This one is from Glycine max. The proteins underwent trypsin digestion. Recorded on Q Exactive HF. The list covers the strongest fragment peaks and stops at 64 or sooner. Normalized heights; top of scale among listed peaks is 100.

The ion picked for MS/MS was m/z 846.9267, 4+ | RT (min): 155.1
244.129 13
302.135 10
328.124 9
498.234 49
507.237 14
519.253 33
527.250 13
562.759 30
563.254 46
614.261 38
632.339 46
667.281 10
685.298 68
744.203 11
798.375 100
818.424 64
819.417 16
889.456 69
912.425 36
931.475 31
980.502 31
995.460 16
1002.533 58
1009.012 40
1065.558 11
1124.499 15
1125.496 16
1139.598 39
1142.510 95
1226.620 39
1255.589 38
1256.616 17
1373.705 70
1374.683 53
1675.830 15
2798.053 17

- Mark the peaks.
  519.253,y4
632.339,y5
818.424,y6
889.456,y7
1002.533,y8
1139.598,y9
1226.620,y10
1373.705,y11
980.502,y17(2+)
1009.012,y18(2+)
1065.558,y19(2+)
614.261,b5
685.298,b6
798.375,b7
912.425,b8
507.237,b9(2+)
1142.510,b10
1255.589,b11
667.281,b6-18
995.460,b9-18
498.234,b9-18(2+)
1124.499,b10-18
1125.496,b10-17
562.759,b10-18(2+)
563.254,b10-17(2+)
244.129,int(GVS)
302.135,int(SVD)

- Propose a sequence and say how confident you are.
  HAEFEALNTEILGVSVDSVFSHLAWIQTDR [0.99]